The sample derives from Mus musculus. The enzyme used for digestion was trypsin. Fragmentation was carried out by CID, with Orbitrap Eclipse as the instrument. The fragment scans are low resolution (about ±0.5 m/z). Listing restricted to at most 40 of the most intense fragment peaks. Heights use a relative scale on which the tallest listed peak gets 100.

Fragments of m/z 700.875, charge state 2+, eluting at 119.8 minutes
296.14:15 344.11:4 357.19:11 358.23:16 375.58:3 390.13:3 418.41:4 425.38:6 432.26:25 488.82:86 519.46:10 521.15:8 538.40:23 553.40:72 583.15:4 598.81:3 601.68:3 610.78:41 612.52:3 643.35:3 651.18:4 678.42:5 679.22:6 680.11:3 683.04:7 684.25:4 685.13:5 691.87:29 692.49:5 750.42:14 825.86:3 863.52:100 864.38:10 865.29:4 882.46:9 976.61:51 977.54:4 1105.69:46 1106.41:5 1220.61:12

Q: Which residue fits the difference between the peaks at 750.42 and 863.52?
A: Taking the difference yields 113.10, in agreement with leucine or isoleucine (L/I), residue mass 113.08.

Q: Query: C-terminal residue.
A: Tyrosine, written Y.

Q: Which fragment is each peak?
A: y2 at 296.14, y3 at 425.38, y4 at 538.40, y7 at 882.46, b2 at 519.46, b4 at 750.42, b5 at 863.52, b6 at 976.61, b7 at 1105.69, precursor-H2O^2+ at 691.87

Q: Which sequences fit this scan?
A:
- [+304.2071]-TIC[+57.0215]AILENY 0.99